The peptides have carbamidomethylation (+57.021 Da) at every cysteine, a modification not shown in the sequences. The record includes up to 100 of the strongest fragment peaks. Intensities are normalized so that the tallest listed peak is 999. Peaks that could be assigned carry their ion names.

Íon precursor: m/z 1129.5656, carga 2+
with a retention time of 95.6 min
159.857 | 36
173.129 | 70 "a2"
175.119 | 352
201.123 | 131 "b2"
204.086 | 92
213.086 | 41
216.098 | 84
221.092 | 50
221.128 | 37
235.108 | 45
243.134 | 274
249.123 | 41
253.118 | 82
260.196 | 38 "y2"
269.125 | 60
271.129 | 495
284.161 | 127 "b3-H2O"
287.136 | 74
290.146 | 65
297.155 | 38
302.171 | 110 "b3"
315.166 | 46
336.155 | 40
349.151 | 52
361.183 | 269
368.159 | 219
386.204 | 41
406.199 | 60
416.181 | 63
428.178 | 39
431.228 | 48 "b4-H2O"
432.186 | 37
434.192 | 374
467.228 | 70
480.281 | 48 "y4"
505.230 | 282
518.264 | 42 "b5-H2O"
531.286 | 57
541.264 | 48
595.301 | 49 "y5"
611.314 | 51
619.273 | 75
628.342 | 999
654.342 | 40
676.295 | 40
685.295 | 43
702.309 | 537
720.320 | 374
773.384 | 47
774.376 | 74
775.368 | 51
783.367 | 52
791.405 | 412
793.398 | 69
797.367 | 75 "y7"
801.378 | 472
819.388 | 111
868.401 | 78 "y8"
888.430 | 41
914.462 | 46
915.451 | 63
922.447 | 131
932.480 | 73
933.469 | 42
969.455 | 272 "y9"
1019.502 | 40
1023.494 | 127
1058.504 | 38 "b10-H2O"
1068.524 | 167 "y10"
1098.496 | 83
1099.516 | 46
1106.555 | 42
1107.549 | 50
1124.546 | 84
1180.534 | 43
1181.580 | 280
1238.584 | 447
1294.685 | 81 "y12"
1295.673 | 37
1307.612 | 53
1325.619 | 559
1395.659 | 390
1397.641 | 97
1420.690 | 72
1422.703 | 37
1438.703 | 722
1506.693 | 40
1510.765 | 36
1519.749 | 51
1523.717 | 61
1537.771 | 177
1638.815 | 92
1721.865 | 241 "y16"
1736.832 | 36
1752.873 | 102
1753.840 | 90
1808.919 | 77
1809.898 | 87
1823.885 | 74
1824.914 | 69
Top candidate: SLTFSPDSQLLVTASDDGYIK via the M+1 peak
Certainty: 80%
Other candidates: SLTFSPDSQ[+0.9840]LLVTASDDGYIK, 10%
Deamidation and a 13C precursor both add about 1 Da.
Protein match: Superkiller complex protein 8 (SKIC8, Q9GZS3) | Residues: 195-215 | Neutral mass: 2257.117 Da (M+1 peak)

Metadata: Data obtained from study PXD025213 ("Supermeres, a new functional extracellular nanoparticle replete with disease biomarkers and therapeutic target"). This sample is of Homo sapiens origin. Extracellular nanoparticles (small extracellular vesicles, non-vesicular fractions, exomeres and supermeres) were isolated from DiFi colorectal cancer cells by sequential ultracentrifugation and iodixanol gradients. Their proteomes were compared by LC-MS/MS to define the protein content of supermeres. Proteins were subjected to digestion with trypsin. Instrument and fragmentation method: Q Exactive Plus, HCD.